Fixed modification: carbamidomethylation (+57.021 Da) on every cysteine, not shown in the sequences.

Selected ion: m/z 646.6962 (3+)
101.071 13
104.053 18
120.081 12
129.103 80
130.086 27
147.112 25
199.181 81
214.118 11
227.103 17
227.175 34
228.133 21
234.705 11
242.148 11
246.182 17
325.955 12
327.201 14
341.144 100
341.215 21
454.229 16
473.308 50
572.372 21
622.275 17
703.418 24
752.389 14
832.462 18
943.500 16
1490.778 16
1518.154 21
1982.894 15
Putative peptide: LINAPENILQEMVGGLVK (99%)
Monoisotopic mass: 1937.0656 Da
Precursor mass error: +0.6 ppm
Cleavages seen: 9 of 17
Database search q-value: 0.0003
Observed mass: 1937.067 Da
Interpreted peaks: 341.144 = int PEN, 199.181 = a2, 129.103 = y1-H2O, 473.308 = y5, 227.175 = b2, 130.086 = y1-NH3, 147.112 = y1, 703.418 = y7, 341.215 = b3, 572.372 = y6, 228.133 = int IN, 104.053 = immonium M, 832.462 = y8, 227.103 = int PE, 246.182 = y2, 454.229 = int PENI, 943.500 = y9-NH3, 327.201 = int VGGL, 752.389 = b7, 101.071 = immonium Q, 214.118 = int VGG, 242.148 = int LQ

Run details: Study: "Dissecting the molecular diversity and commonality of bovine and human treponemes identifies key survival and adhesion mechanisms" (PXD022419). Recorded for this sample: material: cell pellet. Protease for the digest: trypsin. MS/MS acquired on Q Exactive.